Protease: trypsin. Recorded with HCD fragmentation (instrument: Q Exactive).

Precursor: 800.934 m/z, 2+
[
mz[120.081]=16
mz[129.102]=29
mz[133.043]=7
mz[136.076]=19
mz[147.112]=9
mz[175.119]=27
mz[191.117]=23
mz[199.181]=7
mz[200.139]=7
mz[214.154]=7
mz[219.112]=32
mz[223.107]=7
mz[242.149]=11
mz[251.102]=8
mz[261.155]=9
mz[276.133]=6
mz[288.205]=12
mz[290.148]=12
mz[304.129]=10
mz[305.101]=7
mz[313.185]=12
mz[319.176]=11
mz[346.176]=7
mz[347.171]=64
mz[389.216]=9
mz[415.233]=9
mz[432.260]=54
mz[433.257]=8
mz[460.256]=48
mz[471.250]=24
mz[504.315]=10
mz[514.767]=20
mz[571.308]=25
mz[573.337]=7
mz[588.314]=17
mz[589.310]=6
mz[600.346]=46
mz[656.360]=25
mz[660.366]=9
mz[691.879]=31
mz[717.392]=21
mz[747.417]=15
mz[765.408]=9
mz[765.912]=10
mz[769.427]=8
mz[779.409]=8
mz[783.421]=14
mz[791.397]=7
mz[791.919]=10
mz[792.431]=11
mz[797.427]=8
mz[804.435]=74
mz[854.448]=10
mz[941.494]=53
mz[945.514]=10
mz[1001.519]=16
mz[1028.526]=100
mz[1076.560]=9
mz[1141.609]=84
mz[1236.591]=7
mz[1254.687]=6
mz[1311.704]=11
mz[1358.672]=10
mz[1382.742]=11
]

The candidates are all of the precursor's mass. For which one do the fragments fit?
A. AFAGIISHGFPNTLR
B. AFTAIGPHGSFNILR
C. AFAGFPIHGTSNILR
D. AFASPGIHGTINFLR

Answer A: AFAGIISHGFPNTLR. Matched b and y ions: 26 for A, 6 for B, 11 for C and 9 for D.

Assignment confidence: 0.99
Ion assignments: 120.081 is immonium F | 175.119 is y1 | 191.117 is a2 | 219.112 is b2 | 242.149 is int(AGI) | 276.133 is int(FAG) | 288.205 is y2 | 290.148 is b3 | 319.176 is a4 | 347.171 is b4 | 389.216 is int(FAGI) | 432.260 is a5 | 460.256 is b5 | 471.250 is y8++ | 514.767 is y9++ | 571.308 is y10++ | 573.337 is b6 | 600.346 is y5 | 656.360 is y12++ | 660.366 is b7 | 691.879 is y13++ | 747.417 is y6 | 765.408 is y14++ | 765.912 is y14++ isotope | 791.919 is precursor-H2O++ | 797.427 is b8 | 804.435 is y7 | 854.448 is b9 | 941.494 is y8 | 1001.519 is b10 | 1028.526 is y9 | 1141.609 is y10 | 1254.687 is y11 | 1311.704 is y12 | 1382.742 is y13